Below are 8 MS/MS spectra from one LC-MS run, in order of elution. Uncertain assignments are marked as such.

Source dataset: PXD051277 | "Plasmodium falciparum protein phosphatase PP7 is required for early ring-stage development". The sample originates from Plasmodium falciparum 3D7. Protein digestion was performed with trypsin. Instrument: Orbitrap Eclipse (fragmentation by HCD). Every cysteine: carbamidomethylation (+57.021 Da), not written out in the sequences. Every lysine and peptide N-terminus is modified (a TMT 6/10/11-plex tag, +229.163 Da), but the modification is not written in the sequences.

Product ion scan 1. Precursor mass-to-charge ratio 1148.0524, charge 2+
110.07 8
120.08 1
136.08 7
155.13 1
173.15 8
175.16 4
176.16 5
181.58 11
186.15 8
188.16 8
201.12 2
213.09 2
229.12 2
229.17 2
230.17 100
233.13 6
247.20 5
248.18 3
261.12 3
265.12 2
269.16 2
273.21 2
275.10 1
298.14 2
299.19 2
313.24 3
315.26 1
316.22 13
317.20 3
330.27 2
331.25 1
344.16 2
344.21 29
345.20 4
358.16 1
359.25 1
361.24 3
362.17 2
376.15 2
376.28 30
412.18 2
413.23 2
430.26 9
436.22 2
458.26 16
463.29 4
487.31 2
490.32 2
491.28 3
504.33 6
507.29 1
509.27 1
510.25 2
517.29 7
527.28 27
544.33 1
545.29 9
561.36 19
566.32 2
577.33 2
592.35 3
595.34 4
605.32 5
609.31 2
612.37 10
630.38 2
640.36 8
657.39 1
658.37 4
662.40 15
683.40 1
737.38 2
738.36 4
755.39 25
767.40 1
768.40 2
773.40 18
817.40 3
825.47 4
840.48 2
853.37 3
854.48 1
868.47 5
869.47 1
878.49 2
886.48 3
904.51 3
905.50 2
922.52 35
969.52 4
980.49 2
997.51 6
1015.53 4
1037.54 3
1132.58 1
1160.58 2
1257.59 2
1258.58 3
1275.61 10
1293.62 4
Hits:
- NNS[Phospho]IDLEYDPYTGQK (0.85)
- NNSIDLEY[Phospho]DPYTGQK (0.15)
These differ only in where the modification sits.
Cleavages seen: 10 of 14
Protein match: Uncharacterized protein (PF3D7_1036900, A0A143ZYL5)
Matched peaks for the leading candidate: 136.08 Y immonium, 201.12 int. ID-CO, 213.09 int. DP, 229.12 int. ID, 230.17 intact tag, 233.13 int. PY-CO, 261.12 int. PY, 265.12 int. YT, 316.22 a1, 344.16 int. PYT-H2O, 344.21 b1, 358.16 int. DLE, 359.25 y1-NH3, 362.17 int. PYT, 376.15 int. YDP, 376.28 y1, 430.26 a2, 458.26 b2, 487.31 y2-NH3, 504.33 y2, 527.28 b3-H3PO4, 544.33 y3-NH3, 561.36 y3, 640.36 b4-H3PO4, 662.40 y4, 755.39 b5-H3PO4, 825.47 y5, 853.37 b5, 868.47 b6-H3PO4, 904.51 y6-H2O, 905.50 y6-NH3, 922.52 y6, 997.51 b7-H3PO4, 1037.54 y7, 1160.58 b8-H3PO4, 1275.61 b9-H3PO4

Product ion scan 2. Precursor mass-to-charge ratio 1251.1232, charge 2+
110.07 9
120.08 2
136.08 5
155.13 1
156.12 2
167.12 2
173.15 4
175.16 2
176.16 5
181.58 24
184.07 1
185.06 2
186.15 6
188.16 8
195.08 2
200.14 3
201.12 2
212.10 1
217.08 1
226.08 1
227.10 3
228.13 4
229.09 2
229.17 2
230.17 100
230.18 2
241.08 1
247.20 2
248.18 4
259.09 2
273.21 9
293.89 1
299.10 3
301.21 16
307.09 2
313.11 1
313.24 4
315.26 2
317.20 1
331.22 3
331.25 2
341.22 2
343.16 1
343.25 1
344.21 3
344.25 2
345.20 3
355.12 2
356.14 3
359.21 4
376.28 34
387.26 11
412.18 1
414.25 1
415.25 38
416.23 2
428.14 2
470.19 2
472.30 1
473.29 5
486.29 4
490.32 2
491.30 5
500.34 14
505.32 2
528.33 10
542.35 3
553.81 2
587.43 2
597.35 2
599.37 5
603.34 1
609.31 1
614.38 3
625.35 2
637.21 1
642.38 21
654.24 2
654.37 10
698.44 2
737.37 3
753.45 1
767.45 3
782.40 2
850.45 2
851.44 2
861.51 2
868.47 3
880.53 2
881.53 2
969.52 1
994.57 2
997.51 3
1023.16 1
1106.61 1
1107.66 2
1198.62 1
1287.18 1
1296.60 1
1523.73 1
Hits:
- ANINPEENS[Phospho]DINLIYDK isolated at M+1 (0.95)
Cleavages seen: 13 of 16
Protein match: Uncharacterized protein (PF3D7_0730500, Q8IBF4)
Matched peaks: 136.08 Y immonium, 200.14 int. NI-CO, 212.10 int. NP, 227.10 int. PE, 228.13 int. NI, 230.17 intact tag, 241.08 int. EE-H2O, 259.09 int. EE, 273.21 a1, 301.21 b1, 341.22 int. INL, 343.16 int. DIN, 356.14 int. PEE, 376.28 y1, 387.26 a2, 415.25 b2, 470.19 int. NPEE, 473.29 y2-H2O, 491.30 y2, 500.34 a3, 528.33 b3, 603.34 y8-NH3^2+, 614.38 a4, 625.35 b4-NH3, 642.38 b4, 654.37 y3, 767.45 y4, 851.44 b6-NH3, 868.47 b6, 880.53 y5, 881.53 y5 iso1, 969.52 a7, 994.57 y6, 997.51 b7, 1107.66 y7

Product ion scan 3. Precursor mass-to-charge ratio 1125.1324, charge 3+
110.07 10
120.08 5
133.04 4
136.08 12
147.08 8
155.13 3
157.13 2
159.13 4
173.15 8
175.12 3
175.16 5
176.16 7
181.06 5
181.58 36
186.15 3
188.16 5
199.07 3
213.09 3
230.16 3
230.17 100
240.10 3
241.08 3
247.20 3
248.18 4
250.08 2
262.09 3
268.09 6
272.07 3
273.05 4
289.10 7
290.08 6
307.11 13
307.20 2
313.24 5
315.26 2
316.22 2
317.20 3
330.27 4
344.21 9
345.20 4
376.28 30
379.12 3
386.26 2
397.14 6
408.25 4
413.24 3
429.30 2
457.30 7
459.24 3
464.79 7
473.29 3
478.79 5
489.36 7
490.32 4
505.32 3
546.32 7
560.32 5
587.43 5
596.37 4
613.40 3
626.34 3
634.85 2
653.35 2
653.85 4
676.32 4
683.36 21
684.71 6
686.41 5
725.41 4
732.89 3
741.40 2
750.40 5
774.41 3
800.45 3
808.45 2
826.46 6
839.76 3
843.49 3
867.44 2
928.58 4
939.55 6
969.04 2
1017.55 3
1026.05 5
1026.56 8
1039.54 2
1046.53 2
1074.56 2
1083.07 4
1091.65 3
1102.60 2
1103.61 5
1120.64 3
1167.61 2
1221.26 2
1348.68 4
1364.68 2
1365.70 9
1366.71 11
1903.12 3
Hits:
- NIRETLYMDVNKDNT[Phospho]ES[Phospho]S[Phospho]EECQ (0.90)
Cleavages seen: 12 of 21
Protein match: Casein kinase II subunit beta (PF3D7_1342400, Q8IDR5)
Matched peaks: 133.04 C(cam) immonium, 136.08 Y immonium, 147.08 y1, 230.17 intact tag, 289.10 y2-H2O, 290.08 y2-NH3, 307.11 y2, 307.20 b3^2+, 316.22 a1, 344.21 b1, 413.24 b5-H2O^2+, 429.30 a2, 457.30 b2, 478.79 b6^2+, 560.32 b7^2+, 596.37 b3-NH3, 613.40 b3, 683.36 b9^2+, 686.41 int. DVNK, 725.41 b4-NH3, 732.89 b10^2+, 826.46 b5-NH3, 843.49 b5, 939.55 b6-NH3, 1017.55 b13-NH3^2+, 1026.05 b13^2+, 1026.56 b13^2+ iso1, 1074.56 b14-NH3^2+, 1083.07 b14^2+, 1102.60 b7-NH3, 1348.68 b9-NH3, 1365.70 b9, 1366.71 b9 iso1

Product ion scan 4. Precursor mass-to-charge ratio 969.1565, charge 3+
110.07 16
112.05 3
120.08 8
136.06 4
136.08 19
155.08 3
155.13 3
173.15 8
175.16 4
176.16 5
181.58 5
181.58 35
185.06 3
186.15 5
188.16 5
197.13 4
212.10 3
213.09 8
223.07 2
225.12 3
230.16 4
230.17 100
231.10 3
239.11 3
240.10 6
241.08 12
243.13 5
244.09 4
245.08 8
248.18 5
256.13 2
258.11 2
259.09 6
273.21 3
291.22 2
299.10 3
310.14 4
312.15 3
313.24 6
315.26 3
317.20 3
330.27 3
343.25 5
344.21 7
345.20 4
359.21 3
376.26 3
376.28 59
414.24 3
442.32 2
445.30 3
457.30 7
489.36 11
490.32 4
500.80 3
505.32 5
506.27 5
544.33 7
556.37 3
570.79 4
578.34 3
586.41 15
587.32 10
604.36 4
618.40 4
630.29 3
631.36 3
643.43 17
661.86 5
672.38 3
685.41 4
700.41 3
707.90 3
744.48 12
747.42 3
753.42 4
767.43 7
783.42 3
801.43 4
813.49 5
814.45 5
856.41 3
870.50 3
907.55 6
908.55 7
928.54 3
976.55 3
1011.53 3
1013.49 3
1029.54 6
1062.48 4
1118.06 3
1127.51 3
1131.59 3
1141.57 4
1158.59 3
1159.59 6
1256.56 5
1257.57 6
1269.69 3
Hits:
- ISNSS[Phospho]TIDEIEEEQLYTGPLK isolated at M+1 (0.65)
- ISNSST[Phospho]IDEIEEEQLYTGPLK isolated at M+1 (0.30)
These differ only in where the modification sits.
Protein match: DNA repair protein RAD51 homolog (PF3D7_1107400, Q8IIS8)
Matched peaks for the leading candidate: 136.08 Y immonium, 230.17 intact tag, 256.13 int. TGP, 315.26 a1, 343.25 b1, 376.28 y1, 489.36 y2, 544.33 b3, 586.41 y3, 631.36 b4, 643.43 y4, 744.48 y5, 801.43 b6-H3PO4, 907.55 y6, 908.55 y6 iso1, 1029.54 b8-H3PO4, 1127.51 b8, 1158.59 b9-H3PO4, 1159.59 b9-H3PO4 iso1, 1256.56 b9, 1257.57 b9 iso1

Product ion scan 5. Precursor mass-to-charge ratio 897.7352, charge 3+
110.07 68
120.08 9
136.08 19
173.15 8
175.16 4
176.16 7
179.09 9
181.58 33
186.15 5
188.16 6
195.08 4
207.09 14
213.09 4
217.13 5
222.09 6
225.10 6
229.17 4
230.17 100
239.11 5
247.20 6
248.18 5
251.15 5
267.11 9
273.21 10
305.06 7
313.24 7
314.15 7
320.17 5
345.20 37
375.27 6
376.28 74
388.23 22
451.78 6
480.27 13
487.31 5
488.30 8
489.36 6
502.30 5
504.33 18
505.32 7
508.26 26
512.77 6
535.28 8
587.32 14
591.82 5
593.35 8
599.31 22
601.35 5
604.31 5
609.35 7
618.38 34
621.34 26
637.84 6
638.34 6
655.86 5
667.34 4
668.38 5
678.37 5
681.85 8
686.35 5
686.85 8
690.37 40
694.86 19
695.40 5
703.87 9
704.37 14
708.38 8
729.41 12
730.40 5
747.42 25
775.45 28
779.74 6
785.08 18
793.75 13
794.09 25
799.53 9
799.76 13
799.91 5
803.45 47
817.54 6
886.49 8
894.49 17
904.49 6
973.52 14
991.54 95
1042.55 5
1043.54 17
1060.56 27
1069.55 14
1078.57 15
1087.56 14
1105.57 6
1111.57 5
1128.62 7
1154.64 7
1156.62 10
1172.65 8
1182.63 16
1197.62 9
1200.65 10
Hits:
- DYLSIT[Phospho]S[Phospho]NLHS[Phospho]PFENQK (0.60)
- DYLS[Phospho]ITS[Phospho]NLHS[Phospho]PFENQK (0.35)
These differ only in where the modification sits.
Protein match: Uncharacterized protein (PF3D7_0508900, Q8I414)
Matched peaks for the leading candidate: 110.07 H immonium, 120.08 F immonium, 136.08 Y immonium, 230.17 intact tag, 251.15 int. LH, 305.06 int. HS[Phospho], 345.20 b1, 376.28 y1, 480.27 a2, 487.31 y2-NH3, 504.33 y2, 508.26 b2, 593.35 a3, 599.31 y8-H3PO4^2+, 601.35 y3-NH3, 618.38 y3, 621.34 b3, 655.86 y9-H3PO4^2+, 690.37 b4-H2O, 708.38 b4, 729.41 y4-H2O, 730.40 y4-NH3, 747.42 y4, 803.45 b5-H2O, 894.49 y5, 904.49 b6-H3PO4, 973.52 y6-H2O, 991.54 y6, 1060.56 y7-H3PO4, 1197.62 y8-H3PO4

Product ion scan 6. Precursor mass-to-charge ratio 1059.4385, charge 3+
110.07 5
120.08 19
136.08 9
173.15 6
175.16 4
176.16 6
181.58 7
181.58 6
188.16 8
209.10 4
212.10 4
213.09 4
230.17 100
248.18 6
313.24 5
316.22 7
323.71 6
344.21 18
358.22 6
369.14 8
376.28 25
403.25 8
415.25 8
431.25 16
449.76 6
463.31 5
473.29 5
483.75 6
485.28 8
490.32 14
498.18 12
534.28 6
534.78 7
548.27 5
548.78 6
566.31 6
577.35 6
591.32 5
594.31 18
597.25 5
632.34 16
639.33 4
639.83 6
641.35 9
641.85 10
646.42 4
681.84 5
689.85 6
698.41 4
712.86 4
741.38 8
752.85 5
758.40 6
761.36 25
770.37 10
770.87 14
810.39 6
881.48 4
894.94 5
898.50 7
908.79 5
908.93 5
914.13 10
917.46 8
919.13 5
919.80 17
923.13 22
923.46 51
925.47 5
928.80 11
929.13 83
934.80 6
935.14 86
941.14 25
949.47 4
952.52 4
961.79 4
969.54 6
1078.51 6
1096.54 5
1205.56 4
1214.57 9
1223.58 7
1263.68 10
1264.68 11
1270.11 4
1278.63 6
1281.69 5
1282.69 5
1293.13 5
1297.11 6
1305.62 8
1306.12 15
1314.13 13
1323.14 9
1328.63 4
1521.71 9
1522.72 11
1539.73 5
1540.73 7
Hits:
- NSYFS[Phospho]REIS[Phospho]EDFFAS[Phospho]NS[Phospho]RNK (0.55)
- anything else (0.45)
Matched peaks: 120.08 F immonium, 136.08 Y immonium, 230.17 intact tag, 316.22 a1, 323.71 y3^2+, 344.21 b1, 358.22 y4-H3PO4^2+, 376.28 y1, 403.25 a2, 415.25 y5-H3PO4^2+, 431.25 b2, 473.29 y2-NH3, 483.75 b6-H3PO4^2+, 490.32 y2, 548.27 b7-H3PO4^2+, 548.78 b7-H3PO4^2+ iso1, 566.31 a3, 594.31 b3, 646.42 y3, 741.38 b4, 810.39 b5-H3PO4

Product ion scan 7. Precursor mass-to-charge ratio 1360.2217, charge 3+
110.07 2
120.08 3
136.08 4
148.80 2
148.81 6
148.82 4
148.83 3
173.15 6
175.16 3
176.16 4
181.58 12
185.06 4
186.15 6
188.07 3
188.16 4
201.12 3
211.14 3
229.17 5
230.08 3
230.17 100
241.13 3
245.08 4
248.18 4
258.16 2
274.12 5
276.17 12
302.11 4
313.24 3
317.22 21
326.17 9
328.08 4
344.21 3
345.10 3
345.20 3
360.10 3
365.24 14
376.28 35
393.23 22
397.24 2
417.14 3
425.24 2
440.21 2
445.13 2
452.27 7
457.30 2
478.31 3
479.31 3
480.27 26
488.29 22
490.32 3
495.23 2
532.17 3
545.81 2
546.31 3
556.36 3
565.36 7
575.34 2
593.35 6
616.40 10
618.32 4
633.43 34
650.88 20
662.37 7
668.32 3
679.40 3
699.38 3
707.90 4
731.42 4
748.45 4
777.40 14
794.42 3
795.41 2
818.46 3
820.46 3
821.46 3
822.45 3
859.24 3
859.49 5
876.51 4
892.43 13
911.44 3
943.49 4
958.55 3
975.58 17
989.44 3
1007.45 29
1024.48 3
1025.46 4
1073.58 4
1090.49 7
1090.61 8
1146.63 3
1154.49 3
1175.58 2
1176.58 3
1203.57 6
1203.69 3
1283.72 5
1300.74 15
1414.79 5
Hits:
- YSIS[Phospho]DDDM[Oxidation]LS[Phospho]S[Phospho]YDDNDDEVNPLDVQDTRK (0.45)
- YSIS[Phospho]DDDM[Oxidation]LS[Phospho]SY[Phospho]DDNDDEVNPLDVQDTRK (0.25)
- YSIS[Phospho]DDDM[Oxidation]LSS[Phospho]Y[Phospho]DDNDDEVNPLDVQDTRK (0.25)
These differ only in where the modification sits.
Protein match: CPSF (Cleavage and polyadenylation specific factor), subunit A, putative (PF3D7_0317700, O77380)
Matched peaks for the leading candidate: 136.08 Y immonium, 201.12 int. SI, 211.14 int. PL, 230.08 int. DN, 230.17 intact tag, 245.08 int. DE, 258.16 int. TR, 317.22 y3^2+, 326.17 int. PLD, 345.10 int. DDN, 360.10 int. DDE, 365.24 a1, 376.28 y1, 393.23 b1, 425.24 int. PLDV, 440.21 int. EVNP, 452.27 a2, 480.27 b2, 488.29 y6^2+, 545.81 y7^2+, 546.31 y7^2+ iso1, 565.36 a3, 575.34 b3-H2O, 593.35 b3, 616.40 y3-NH3, 633.43 y3, 650.88 y9^2+, 662.37 b4-H3PO4, 668.32 int. PLDVQD, 699.38 y10-NH3^2+, 707.90 y10^2+, 731.42 y4-NH3, 748.45 y4, 777.40 b5-H3PO4, 859.49 y5-NH3, 876.51 y5, 892.43 b6-H3PO4, 958.55 y6-NH3, 975.58 y6, 1007.45 b7-H3PO4, 1073.58 y7-NH3, 1090.61 y7, 1154.49 b8-H3PO4, 1203.69 y8, 1283.72 y9-NH3, 1300.74 y9, 1414.79 y10

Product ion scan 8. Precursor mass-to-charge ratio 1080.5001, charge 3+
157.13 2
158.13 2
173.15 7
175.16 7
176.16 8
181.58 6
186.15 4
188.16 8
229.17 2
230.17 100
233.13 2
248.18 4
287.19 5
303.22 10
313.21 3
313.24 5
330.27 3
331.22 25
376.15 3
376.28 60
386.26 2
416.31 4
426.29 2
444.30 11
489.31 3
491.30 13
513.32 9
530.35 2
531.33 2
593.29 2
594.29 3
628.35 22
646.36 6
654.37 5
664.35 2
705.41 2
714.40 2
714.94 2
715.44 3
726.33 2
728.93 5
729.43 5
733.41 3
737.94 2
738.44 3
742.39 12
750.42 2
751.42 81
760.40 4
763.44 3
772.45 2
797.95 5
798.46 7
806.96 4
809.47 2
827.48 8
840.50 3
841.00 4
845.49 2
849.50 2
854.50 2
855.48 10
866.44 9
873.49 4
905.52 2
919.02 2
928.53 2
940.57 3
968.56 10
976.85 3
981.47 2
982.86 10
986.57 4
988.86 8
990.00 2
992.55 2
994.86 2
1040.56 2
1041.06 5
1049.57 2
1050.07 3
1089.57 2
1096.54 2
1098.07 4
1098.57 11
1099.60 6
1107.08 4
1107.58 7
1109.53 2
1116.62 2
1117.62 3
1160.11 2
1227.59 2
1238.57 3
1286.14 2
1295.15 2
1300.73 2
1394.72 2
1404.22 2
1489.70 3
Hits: no confident match